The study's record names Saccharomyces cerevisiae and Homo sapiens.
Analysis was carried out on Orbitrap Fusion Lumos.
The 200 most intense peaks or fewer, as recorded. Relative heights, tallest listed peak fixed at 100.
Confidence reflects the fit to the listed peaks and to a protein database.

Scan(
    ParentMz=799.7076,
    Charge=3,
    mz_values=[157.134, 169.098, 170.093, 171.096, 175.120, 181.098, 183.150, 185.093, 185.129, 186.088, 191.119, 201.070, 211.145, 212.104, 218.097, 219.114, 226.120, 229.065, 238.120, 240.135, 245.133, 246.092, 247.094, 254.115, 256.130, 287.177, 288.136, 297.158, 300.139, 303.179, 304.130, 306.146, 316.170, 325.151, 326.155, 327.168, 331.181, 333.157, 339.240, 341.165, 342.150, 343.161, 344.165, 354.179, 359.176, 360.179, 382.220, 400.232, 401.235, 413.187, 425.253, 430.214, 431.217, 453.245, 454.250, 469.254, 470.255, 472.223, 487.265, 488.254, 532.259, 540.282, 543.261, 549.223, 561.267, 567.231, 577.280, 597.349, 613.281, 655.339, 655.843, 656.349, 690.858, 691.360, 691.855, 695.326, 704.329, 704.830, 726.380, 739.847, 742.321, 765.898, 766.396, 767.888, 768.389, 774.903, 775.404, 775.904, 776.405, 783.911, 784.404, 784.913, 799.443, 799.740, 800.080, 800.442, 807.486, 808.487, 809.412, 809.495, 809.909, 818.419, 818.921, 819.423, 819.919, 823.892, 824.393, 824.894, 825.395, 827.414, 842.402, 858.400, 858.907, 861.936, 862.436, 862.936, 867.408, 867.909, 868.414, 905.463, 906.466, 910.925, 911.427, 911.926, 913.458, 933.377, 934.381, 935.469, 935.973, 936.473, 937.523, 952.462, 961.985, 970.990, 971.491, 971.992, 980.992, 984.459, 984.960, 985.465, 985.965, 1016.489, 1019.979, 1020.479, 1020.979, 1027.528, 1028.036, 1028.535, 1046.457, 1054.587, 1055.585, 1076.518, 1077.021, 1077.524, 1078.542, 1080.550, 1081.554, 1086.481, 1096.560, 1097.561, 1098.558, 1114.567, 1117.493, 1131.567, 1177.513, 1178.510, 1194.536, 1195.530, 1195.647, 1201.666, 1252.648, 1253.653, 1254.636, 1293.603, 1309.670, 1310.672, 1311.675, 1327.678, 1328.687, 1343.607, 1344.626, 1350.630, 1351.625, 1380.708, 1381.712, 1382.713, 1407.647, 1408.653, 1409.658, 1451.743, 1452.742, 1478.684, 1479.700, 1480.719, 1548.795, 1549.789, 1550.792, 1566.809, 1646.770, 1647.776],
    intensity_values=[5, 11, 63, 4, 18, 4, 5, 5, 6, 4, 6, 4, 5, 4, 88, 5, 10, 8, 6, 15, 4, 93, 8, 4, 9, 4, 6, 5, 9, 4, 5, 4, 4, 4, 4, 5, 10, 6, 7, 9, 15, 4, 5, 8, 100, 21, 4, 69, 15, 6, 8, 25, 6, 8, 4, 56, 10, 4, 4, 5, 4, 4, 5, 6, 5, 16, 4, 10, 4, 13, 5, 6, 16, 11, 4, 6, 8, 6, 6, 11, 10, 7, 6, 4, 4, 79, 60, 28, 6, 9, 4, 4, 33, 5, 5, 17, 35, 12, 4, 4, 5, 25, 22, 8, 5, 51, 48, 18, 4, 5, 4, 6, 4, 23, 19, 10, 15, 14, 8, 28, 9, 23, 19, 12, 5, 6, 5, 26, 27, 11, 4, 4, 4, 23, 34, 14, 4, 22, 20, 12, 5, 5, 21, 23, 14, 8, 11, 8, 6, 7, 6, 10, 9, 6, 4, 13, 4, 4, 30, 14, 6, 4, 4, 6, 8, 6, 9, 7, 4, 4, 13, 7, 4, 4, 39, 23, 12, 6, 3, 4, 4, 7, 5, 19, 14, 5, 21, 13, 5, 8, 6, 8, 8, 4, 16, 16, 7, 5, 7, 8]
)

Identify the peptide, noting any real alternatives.
NMLAFSSPAAGGVC[Carbamidomethyl]EPLKS[Phospho]PQR (prob. 0.99)

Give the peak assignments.
m/z 157.134: internal LA-CO
m/z 169.098: internal PA
m/z 175.120: y(1)
m/z 183.150: internal PL-CO
m/z 185.093: internal SP
m/z 185.129: internal LA
m/z 186.088: internal AGG
m/z 191.119: internal AF-CO
m/z 211.145: internal PL
m/z 218.097: a(2)
m/z 219.114: internal AF
m/z 226.120: internal PQ
m/z 229.065: b(2)-NH3
m/z 238.120: internal SPA-H2O
m/z 240.135: internal PAA
m/z 245.133: internal ML
m/z 246.092: b(2)
m/z 247.094: b(2) isotope
m/z 256.130: internal SPA
m/z 288.136: internal AFS-H2O
m/z 297.158: internal PAAG
m/z 303.179: y(2)
m/z 306.146: internal AFS
m/z 316.170: internal MLA
m/z 327.168: internal SPAA
m/z 331.181: a(3)
m/z 339.240: internal PLK
m/z 341.165: b(3)-H2O
m/z 342.150: b(3)-NH3
m/z 343.161: internal SSPA
m/z 354.179: internal PAAGG
m/z 359.176: b(3)
m/z 360.179: b(3) isotope
m/z 382.220: y(3)-H2O
m/z 400.232: y(3)
m/z 401.235: y(3) isotope
m/z 413.187: b(4)-NH3
m/z 430.214: b(4)
m/z 431.217: b(4) isotope
m/z 453.245: internal PAAGGV
m/z 454.250: internal PAAGGV isotope
m/z 469.254: y(4)-H3PO4
m/z 470.255: y(4)-H3PO4 isotope
m/z 549.223: y(4)-H2O
m/z 567.231: y(4)
m/z 577.280: b(5)
m/z 597.349: y(5)-H3PO4
m/z 655.339: y(12)-H3PO4 2+
m/z 655.843: y(12)-H3PO4 2+ isotope
m/z 656.349: y(12)-H3PO4 2+ 2nd isotope
m/z 690.858: y(13)-H3PO4 2+
m/z 691.360: y(13)-H3PO4 2+ isotope
m/z 691.855: y(13)-H3PO4 2+ 2nd isotope
m/z 695.326: y(5)
m/z 704.329: y(12) 2+
m/z 704.830: y(12) 2+ isotope
m/z 726.380: y(14)-H3PO4 2+
m/z 739.847: y(13) 2+
m/z 774.903: y(15)-H3PO4 2+
m/z 775.404: y(15)-H3PO4 2+ isotope
m/z 775.904: y(15)-H3PO4 2+ 2nd isotope
m/z 776.405: y(15)-H3PO4 2+ 3rd isotope
m/z 807.486: y(7)-H3PO4
m/z 808.487: y(7)-H3PO4 isotope
m/z 809.495: y(7)-H3PO4 2nd isotope
m/z 818.419: y(16)-H3PO4 2+
m/z 818.921: y(16)-H3PO4 2+ isotope
m/z 819.423: y(16)-H3PO4 2+ 2nd isotope
m/z 819.919: y(16)-H3PO4 2+ 3rd isotope
m/z 823.892: y(15) 2+
m/z 824.393: y(15) 2+ isotope
m/z 824.894: y(15) 2+ 2nd isotope
m/z 825.395: y(15) 2+ 3rd isotope
m/z 858.400: y(16)-H2O 2+
m/z 858.907: y(16)-H2O 2+ isotope
m/z 861.936: y(17)-H3PO4 2+
m/z 862.436: y(17)-H3PO4 2+ isotope
m/z 862.936: y(17)-H3PO4 2+ 2nd isotope
m/z 867.408: y(16) 2+
m/z 867.909: y(16) 2+ isotope
m/z 868.414: y(16) 2+ 2nd isotope
m/z 905.463: y(7)
m/z 906.466: y(7) isotope
m/z 910.925: y(17) 2+
m/z 911.427: y(17) 2+ isotope
m/z 911.926: y(17) 2+ 2nd isotope
m/z 935.469: y(18)-H3PO4 2+
m/z 935.973: y(18)-H3PO4 2+ isotope
m/z 936.473: y(18)-H3PO4 2+ 2nd isotope
m/z 970.990: y(19)-H3PO4 2+
m/z 971.491: y(19)-H3PO4 2+ isotope
m/z 971.992: y(19)-H3PO4 2+ 2nd isotope
m/z 984.459: y(18) 2+
m/z 984.960: y(18) 2+ isotope
m/z 985.465: y(18) 2+ 2nd isotope
m/z 985.965: y(18) 2+ 3rd isotope
m/z 1016.489: y(8)-H2O
m/z 1019.979: y(19) 2+
m/z 1020.479: y(19) 2+ isotope
m/z 1020.979: y(19) 2+ 2nd isotope
m/z 1027.528: y(20)-H3PO4 2+
m/z 1028.036: y(20)-H3PO4 2+ isotope
m/z 1028.535: y(20)-H3PO4 2+ 2nd isotope
m/z 1076.518: y(20) 2+
m/z 1077.021: y(20) 2+ isotope
m/z 1077.524: y(20) 2+ 2nd isotope
m/z 1096.560: y(9)-H3PO4
m/z 1097.561: y(9)-H3PO4 isotope
m/z 1098.558: y(9)-H3PO4 2nd isotope
m/z 1177.513: y(9)-NH3
m/z 1178.510: y(9)-NH3 isotope
m/z 1194.536: y(9)
m/z 1195.530: y(9) isotope
m/z 1252.648: y(11)-H3PO4
m/z 1253.653: y(11)-H3PO4 isotope
m/z 1254.636: y(11)-H3PO4 2nd isotope
m/z 1293.603: y(10)
m/z 1309.670: y(12)-H3PO4
m/z 1310.672: y(12)-H3PO4 isotope
m/z 1311.675: y(12)-H3PO4 2nd isotope
m/z 1350.630: y(11)
m/z 1351.625: y(11) isotope
m/z 1380.708: y(13)-H3PO4
m/z 1381.712: y(13)-H3PO4 isotope
m/z 1382.713: y(13)-H3PO4 2nd isotope
m/z 1407.647: y(12)
m/z 1408.653: y(12) isotope
m/z 1409.658: y(12) 2nd isotope
m/z 1451.743: y(14)-H3PO4
m/z 1452.742: y(14)-H3PO4 isotope
m/z 1478.684: y(13)
m/z 1479.700: y(13) isotope
m/z 1480.719: y(13) 2nd isotope
m/z 1548.795: y(15)-H3PO4
m/z 1549.789: y(15)-H3PO4 isotope
m/z 1550.792: y(15)-H3PO4 2nd isotope
m/z 1646.770: y(15)
m/z 1647.776: y(15) isotope